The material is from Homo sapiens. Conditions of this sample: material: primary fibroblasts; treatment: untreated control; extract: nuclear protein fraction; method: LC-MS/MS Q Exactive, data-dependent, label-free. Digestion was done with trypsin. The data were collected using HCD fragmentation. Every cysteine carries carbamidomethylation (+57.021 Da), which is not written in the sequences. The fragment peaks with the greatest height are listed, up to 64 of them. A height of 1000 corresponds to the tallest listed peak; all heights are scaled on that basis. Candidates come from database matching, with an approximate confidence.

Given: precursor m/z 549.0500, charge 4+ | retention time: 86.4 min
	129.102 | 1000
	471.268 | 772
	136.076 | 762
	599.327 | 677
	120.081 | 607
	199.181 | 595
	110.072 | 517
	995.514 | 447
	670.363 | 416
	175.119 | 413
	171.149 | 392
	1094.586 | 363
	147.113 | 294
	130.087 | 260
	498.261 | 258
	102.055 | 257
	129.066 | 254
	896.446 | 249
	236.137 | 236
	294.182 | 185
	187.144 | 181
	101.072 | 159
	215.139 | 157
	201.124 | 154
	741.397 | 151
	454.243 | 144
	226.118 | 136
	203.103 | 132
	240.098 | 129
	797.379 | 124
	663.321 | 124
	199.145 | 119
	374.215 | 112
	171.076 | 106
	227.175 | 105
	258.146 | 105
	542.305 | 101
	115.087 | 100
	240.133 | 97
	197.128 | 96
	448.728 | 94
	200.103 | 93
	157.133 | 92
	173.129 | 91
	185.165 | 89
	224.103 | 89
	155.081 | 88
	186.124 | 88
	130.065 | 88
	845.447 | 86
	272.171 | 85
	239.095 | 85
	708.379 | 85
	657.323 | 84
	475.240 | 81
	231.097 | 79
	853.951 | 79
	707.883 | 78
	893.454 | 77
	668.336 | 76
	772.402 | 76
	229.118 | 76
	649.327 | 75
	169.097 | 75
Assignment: VVEGPREVEVVASTAAGAPAQR, probable
Calculated mass: 2192.1549 Da; Precursor error: +7.3 ppm; Backbone bonds with an ion: 10 of 21; Organism: Homo sapiens; Precursor neutral mass: 2192.171 Da
Assignments:
175.119: y(1)
374.215: y(3)
471.268: y(4)
236.137: y(4)^2
542.305: y(5)
599.327: y(6)
670.363: y(7)
741.397: y(8)
199.145: b(2)
995.514: b(9)
498.261: b(9)^2
1094.586: b(10)
454.243: y(4)-NH3
171.149: a(2)
200.103: int AAG
226.118: int GAP
240.133: int APA
258.146: int VAS
101.072: imm. Q
102.055: imm. E